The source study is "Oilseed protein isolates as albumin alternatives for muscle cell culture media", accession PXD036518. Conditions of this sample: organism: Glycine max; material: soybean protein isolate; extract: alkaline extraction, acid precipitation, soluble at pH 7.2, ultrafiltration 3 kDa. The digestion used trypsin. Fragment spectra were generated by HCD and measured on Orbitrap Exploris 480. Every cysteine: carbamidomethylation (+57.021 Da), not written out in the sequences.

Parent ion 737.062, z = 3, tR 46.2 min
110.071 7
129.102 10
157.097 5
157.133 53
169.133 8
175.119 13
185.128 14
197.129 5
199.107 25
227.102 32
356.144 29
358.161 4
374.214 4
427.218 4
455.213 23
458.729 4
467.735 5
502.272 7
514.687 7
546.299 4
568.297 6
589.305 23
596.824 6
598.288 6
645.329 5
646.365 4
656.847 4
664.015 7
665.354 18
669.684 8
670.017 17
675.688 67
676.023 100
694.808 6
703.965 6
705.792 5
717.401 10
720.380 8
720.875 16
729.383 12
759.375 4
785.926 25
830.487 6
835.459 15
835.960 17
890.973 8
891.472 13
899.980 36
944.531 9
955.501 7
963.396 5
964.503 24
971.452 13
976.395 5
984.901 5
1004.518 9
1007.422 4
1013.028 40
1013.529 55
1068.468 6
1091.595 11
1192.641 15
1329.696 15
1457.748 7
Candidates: {"ALPEEVIQHTFNLKSQQAR": "confident"}
Chemical formula: C97H157N29O30; Calculated monoisotopic mass: 2208.1651 Da; Intensity explained: 84%; Bonds covered: 16 of 18; Precursor neutral mass: 2208.164 Da; Peptide ends: one end was not made by the enzyme; Stretches of unproven order: A1-L2, Q17-A18
Ion assignments:
110.071 7 imm. H
129.102 10 ?
157.097 5 ?
157.133 53 a2
169.133 8 ?
175.119 13 y1
185.128 14 b2
197.129 5 ?
199.107 25 int(PE-CO)
227.102 32 int(PE)
356.144 29 int(PEE)
358.161 4 int(EEV)
374.214 4 y3
427.218 4 ?
455.213 23 int(PEEV)
458.729 4 ?
467.735 5 ?
502.272 7 y4
514.687 7 ?
546.299 4 y9²⁺
568.297 6 int(PEEVI)
589.305 23 y5
596.824 6 y10²⁺
598.288 6 ?
645.329 5 ?
646.365 4 ?
656.847 4 y11-NH3²⁺
664.015 7 ?
665.354 18 y11²⁺
669.684 8 ?
670.017 17 ?
675.688 67 y17³⁺
676.023 100 y17³⁺+i
694.808 6 ?
703.965 6 ?
705.792 5 ?
717.401 10 y6
720.380 8 y12-H2O²⁺
720.875 16 y12-NH3²⁺
729.383 12 y12²⁺
759.375 4 ?
785.926 25 y13²⁺
830.487 6 y7
835.459 15 y14²⁺
835.960 17 y14²⁺+i
890.973 8 y15-H2O²⁺
891.472 13 y15-NH3²⁺
899.980 36 y15²⁺
944.531 9 y8
955.501 7 y16-H2O²⁺
963.396 5 ?
964.503 24 y16²⁺
971.452 13 ?
976.395 5 ?
984.901 5 ?
1004.518 9 y17-NH3²⁺
1007.422 4 ?
1013.028 40 y17²⁺
1013.529 55 y17²⁺+i
1068.468 6 ?
1091.595 11 y9
1192.641 15 y10
1329.696 15 y11
1457.748 7 y12